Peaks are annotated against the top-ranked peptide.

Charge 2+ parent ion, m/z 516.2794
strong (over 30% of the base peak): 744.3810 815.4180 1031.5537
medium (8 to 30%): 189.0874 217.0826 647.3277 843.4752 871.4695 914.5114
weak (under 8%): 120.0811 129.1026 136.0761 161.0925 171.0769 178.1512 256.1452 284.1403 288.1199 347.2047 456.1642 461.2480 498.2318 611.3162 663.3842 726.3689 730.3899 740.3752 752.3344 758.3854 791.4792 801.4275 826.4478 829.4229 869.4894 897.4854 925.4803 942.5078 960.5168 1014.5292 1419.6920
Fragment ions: 161.0925 (y2 +AA), 663.3842 (y6), 791.4792 (y7 +K), 611.3162 (b5), 758.3854 (b6 +F), 871.4695 (b7 +I), 942.5078 (b8 +A), 740.3752 (b6-H2O), 925.4803 (b8-NH3), 730.3899 (a6), 843.4752 (a7), 914.5114 (a8), 1031.5537 (prec), 120.0811 (imm. F)
Suggested sequence: [Gln->pyro-Glu]-QEKNKFIAA - fairly confident, 90%
Modified residues: cyclisation to pyroglutamate on the N-terminus
Calculated mass: 1030.5447 Da
Error: -0.5 ppm
Explained intensity: 36%
Cleavages seen: 6 of 8
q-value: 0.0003
Source protein: Receptor-type tyrosine-protein phosphatase alpha (PTPRA, P18433)
Protein positions: 305-313
Species: Homo sapiens
Observed mass: 1030.544 Da

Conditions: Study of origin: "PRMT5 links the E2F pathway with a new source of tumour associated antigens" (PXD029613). The sample comes from Homo sapiens. The sample: strain: HCT116; material: colon cancer cells. Protease: none. Source instrument: Orbitrap Fusion Lumos.